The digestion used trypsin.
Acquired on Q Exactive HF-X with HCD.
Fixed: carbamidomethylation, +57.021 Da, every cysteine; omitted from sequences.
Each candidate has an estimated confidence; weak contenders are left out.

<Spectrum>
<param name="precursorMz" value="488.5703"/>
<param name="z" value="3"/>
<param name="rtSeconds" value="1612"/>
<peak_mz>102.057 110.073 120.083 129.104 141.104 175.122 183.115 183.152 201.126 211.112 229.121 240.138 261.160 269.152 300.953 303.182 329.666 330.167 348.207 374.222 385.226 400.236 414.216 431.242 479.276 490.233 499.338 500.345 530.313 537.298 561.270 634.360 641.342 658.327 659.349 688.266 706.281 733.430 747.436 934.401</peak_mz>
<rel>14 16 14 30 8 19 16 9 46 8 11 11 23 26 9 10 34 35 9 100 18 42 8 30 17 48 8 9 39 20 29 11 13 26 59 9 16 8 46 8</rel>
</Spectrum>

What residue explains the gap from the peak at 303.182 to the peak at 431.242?
With a residue mass of 128.059, glutamine (Q) matches the gap of 128.060.

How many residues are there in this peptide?
Its length is 12 residues.

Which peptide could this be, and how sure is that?
MKEDDSVEVQQR
Estimated confidence: almost certain

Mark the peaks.
175.122	y1
303.182	y2
431.242	y3
530.313	y4
706.281	b6
934.401	b8
414.216	y3-17
641.342	y5-18
658.327	y11-17^2
688.266	b6-18
102.057	E immonium